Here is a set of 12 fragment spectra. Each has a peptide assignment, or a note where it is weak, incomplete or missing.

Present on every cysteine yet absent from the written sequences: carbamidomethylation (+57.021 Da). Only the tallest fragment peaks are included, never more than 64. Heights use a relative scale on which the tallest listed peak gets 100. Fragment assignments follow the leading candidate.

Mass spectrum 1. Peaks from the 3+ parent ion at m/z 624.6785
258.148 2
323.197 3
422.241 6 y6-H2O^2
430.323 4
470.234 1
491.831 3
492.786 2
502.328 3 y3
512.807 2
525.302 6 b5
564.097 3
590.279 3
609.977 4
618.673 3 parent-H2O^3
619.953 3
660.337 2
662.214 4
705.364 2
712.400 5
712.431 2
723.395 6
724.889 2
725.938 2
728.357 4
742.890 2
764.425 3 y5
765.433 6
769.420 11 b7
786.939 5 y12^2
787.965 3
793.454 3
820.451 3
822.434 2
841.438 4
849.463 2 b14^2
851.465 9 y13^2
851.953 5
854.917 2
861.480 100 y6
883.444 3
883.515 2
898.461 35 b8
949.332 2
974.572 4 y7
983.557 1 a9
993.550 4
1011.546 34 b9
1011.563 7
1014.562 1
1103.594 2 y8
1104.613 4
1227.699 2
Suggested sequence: GIEKPPFELPDFIK[hydroxyisobutyryl]R - 0.90

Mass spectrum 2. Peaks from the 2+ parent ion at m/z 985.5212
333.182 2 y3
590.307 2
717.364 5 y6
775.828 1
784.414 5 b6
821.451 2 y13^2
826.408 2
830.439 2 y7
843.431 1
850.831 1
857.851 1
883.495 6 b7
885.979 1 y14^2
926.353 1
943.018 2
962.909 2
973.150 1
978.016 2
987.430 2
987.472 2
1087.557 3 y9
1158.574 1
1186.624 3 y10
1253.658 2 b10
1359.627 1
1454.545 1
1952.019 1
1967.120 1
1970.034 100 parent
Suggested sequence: AQELQK[hydroxyisobutyryl]VQELQQQSAR - 0.35

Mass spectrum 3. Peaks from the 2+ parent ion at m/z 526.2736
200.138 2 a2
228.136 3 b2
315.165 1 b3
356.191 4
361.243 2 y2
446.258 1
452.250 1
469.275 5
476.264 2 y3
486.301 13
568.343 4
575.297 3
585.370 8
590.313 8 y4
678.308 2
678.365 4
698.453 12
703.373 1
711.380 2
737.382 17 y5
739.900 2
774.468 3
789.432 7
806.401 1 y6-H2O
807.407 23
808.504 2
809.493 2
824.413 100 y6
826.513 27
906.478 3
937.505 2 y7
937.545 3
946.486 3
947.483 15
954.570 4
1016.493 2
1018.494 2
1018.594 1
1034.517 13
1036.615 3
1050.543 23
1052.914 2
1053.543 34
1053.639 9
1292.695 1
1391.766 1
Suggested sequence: NISFNDK[hydroxyisobutyryl]K - 0.80 or NISFNDKK[hydroxyisobutyryl] - 0.10
Too few site-determining ions to place the modification firmly.

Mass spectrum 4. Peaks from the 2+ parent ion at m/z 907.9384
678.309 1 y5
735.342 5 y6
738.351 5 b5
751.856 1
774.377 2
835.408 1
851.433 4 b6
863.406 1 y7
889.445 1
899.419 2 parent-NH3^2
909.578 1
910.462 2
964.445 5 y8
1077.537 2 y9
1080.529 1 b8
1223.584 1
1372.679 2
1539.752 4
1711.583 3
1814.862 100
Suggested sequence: FEK[Lactyl]NFITQGPYENR - 0.35

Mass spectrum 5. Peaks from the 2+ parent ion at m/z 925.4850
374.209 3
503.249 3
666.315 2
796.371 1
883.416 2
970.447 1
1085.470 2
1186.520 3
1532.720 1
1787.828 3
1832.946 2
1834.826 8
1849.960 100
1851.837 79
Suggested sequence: no peptide assigned

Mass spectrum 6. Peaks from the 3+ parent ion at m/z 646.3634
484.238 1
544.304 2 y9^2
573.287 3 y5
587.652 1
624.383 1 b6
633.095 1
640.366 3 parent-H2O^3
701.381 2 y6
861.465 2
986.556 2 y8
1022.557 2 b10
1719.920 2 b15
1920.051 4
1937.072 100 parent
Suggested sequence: VSIRPAPETAK[hydroxyisobutyryl]KPEEAK - 0.40

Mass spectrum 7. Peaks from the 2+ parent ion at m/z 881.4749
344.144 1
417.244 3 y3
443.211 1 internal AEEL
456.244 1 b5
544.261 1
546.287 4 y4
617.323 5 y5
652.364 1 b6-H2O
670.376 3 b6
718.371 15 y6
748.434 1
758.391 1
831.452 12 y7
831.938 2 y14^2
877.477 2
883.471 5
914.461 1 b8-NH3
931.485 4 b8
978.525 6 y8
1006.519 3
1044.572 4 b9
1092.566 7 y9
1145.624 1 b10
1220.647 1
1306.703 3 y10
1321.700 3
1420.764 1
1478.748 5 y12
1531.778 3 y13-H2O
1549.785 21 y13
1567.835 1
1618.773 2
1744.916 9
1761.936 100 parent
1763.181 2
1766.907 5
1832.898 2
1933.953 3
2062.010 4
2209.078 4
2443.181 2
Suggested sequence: VLAGDK[hydroxyisobutyryl]NFITAEELR - 0.90

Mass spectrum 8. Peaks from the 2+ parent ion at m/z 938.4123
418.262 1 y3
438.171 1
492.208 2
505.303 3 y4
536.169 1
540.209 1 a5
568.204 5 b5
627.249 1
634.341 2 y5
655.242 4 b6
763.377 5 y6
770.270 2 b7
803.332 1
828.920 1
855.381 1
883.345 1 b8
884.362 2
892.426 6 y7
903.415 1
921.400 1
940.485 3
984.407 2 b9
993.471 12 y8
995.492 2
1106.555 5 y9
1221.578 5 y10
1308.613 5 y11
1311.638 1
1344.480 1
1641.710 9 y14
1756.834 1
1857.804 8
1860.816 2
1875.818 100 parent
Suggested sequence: AYSDMSDLTEEESGK[hydroxyisobutyryl]K - 0.90

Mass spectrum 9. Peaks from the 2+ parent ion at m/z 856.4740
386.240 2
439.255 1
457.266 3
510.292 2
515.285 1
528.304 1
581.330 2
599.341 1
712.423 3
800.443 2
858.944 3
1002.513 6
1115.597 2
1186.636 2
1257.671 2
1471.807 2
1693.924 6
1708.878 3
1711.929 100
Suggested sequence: no reliable match

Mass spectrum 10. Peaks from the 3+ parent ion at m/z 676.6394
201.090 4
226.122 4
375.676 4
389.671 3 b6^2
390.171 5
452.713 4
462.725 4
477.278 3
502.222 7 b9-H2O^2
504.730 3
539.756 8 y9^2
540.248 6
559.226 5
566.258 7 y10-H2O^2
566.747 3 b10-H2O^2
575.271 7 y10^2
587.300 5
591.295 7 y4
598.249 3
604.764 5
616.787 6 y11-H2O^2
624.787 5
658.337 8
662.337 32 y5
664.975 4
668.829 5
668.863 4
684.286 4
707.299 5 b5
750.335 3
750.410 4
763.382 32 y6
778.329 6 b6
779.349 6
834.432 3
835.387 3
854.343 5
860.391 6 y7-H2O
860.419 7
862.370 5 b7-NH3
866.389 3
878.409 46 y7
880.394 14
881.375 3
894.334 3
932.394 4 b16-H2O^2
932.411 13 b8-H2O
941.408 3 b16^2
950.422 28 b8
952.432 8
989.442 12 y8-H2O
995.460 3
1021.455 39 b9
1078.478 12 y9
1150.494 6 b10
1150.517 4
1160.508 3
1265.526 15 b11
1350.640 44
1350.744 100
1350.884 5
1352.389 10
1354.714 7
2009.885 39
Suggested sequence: YREEEATAAEDTADDK[hydroxyisobutyryl]K - 0.85

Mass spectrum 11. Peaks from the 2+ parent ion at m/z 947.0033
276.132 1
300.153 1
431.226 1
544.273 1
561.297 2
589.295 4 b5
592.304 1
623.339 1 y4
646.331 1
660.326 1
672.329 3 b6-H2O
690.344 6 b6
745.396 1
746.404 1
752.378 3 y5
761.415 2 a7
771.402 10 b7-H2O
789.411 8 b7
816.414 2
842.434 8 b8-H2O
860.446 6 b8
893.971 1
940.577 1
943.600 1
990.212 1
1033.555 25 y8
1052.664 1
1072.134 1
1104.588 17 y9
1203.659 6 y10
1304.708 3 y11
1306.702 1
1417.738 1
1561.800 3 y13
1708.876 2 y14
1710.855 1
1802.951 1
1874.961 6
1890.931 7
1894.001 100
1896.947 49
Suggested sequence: ALFQETVAPAIEK[hydroxyisobutyryl]DFK - 0.85

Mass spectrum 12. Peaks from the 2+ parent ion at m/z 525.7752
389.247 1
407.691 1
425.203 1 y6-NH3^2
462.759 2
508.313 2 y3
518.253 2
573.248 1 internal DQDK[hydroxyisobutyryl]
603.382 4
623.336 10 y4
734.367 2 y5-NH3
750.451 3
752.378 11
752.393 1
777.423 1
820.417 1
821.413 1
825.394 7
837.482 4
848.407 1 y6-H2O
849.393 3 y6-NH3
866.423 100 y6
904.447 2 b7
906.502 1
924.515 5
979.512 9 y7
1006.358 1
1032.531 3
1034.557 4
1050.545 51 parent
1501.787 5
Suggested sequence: AIDQDK[hydroxyisobutyryl]FK - 0.85

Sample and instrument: The sample originates from Mus musculus. Proteins were subjected to digestion with trypsin. MS instrument: timsTOF Pro. These are deconvoluted peaks, so an ion of higher charge, the precursor included, can appear at its 1+ m/z.